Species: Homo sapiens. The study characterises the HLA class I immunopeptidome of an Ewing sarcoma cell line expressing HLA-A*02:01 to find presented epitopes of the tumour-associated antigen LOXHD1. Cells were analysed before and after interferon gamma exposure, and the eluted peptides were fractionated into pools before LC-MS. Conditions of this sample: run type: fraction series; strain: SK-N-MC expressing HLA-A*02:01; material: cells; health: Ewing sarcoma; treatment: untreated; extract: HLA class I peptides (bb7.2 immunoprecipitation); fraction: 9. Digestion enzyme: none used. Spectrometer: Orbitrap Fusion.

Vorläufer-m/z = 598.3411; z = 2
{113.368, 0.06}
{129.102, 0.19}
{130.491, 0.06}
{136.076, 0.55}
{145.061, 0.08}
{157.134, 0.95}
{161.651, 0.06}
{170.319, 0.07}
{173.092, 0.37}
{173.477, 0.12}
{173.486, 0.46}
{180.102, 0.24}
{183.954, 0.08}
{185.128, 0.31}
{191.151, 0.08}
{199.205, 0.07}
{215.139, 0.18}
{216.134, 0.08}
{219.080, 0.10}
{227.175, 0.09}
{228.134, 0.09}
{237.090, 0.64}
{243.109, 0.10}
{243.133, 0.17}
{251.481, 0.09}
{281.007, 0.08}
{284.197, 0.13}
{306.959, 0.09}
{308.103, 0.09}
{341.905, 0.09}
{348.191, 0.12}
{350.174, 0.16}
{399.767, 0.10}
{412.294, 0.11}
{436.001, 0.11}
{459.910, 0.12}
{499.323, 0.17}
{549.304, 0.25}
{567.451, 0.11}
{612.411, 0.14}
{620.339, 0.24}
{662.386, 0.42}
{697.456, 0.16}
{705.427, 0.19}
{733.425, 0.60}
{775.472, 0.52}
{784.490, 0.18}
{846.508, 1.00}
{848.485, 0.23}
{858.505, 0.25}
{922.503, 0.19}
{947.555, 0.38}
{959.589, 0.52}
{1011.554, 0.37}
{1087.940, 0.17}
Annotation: 237.09 -> y2, 350.17 -> y3, 848.49 -> y8, 1011.55 -> y9, 185.13 -> b2, 348.19 -> b3, 620.34 -> b6, 733.43 -> b7, 846.51 -> b8, 959.59 -> b9, 173.09 -> y2-CH4SO, 219.08 -> y2-H2O, 697.46 -> y7-CH4SO, 784.49 -> y8-CH4SO, 947.56 -> y9-CH4SO, 157.13 -> a2, 705.43 -> a7, 216.13 -> SK internal, 227.18 -> IL internal, 284.20 -> GIL internal, 412.29 -> KGIL internal, 136.08 -> Imm-Y
Call: ALYSKGILLM[+15.9949]A (near certain, 99%)
PTMs: oxidation on M10
Elemental formula: C55H94N12O15S
Calculated monoisotopic mass: 1194.6682 Da
Mass error: -0.5 ppm
Bond coverage: 6 of 10
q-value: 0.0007
Protein: Nuclear pore complex protein Nup155 (NUP155, O75694)
Location: 411-421
Organism: Homo sapiens